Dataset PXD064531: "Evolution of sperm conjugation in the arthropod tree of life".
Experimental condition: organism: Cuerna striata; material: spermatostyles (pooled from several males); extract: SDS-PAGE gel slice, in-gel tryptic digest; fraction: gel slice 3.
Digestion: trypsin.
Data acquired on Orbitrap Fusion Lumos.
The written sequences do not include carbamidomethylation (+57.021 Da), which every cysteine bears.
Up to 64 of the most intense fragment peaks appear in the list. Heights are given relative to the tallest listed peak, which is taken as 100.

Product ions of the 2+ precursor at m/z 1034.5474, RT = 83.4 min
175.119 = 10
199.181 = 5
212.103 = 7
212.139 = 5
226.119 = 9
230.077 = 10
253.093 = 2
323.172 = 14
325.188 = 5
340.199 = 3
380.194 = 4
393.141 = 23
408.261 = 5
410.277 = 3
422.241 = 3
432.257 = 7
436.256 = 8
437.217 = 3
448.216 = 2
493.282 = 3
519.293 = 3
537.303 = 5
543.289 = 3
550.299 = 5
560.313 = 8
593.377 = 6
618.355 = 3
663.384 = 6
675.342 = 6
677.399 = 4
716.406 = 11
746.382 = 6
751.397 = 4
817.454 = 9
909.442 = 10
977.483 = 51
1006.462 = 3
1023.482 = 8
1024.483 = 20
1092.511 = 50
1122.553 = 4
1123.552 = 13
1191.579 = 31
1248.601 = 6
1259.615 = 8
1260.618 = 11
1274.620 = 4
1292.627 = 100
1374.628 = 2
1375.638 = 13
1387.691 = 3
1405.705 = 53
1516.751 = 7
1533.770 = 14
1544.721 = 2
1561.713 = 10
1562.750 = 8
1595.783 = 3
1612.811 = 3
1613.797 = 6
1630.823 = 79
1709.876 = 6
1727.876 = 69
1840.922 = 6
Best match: LLGGPPQITVDCTGVQGSLR, 0.99
Chemical formula: C88H150N26O29S
Calculated monoisotopic mass: 2067.0783 Da
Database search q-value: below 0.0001
From protein: Sorbitol dehydrogenase (g.20184, A0A1B6FHW6)
Position in protein: 129-148
Precursor neutral mass: 2067.080 Da
Order taken from the database: L1-G4, G14-V15, G17-L19
Ions assigned:
175.119 = 10 = y1
199.181 = 5 = a2
212.103 = 7 = GGP internal
212.139 = 5 = none
226.119 = 9 = PQ internal
230.077 = 10 = none
253.093 = 2 = none
323.172 = 14 = PPQ internal
325.188 = 5 = LGGP internal
340.199 = 3 = none
380.194 = 4 = GPPQ internal
393.141 = 23 = none
408.261 = 5 = none
410.277 = 3 = none
422.241 = 3 = none
432.257 = 7 = y4
436.256 = 8 = PPQI internal
437.217 = 3 = none
448.216 = 2 = none
493.282 = 3 = none
519.293 = 3 = none
537.303 = 5 = PPQIT internal
543.289 = 3 = y5-NH3
550.299 = 5 = none
560.313 = 8 = y5
593.377 = 6 = none
618.355 = 3 = none
663.384 = 6 = b7
675.342 = 6 = none
677.399 = 4 = none
716.406 = 11 = y7
746.382 = 6 = none
751.397 = 4 = none
817.454 = 9 = y8
909.442 = 10 = none
977.483 = 51 = y9
1006.462 = 3 = none
1023.482 = 8 = none
1024.483 = 20 = none
1092.511 = 50 = y10
1122.553 = 4 = none
1123.552 = 13 = none
1191.579 = 31 = y11
1248.601 = 6 = none
1259.615 = 8 = none
1260.618 = 11 = none
1274.620 = 4 = y12-H2O
1292.627 = 100 = y12
1374.628 = 2 = none
1375.638 = 13 = none
1387.691 = 3 = y13-H2O
1405.705 = 53 = y13
1516.751 = 7 = y14-NH3
1533.770 = 14 = y14
1544.721 = 2 = none
1561.713 = 10 = none
1562.750 = 8 = none
1595.783 = 3 = none
1612.811 = 3 = y15-H2O
1613.797 = 6 = y15-NH3
1630.823 = 79 = y15
1709.876 = 6 = y16-H2O
1727.876 = 69 = y16
1840.922 = 6 = none
Probable second peptide in the scan: NDYIWDHVNYAGAVTGDR (2+), giving 230.08 b2, 393.14 b3, 448.22 y4, 675.34 y7, 746.38 y8, 909.44 y9, 1023.48 y10, 1122.55 y11, 1259.62 y12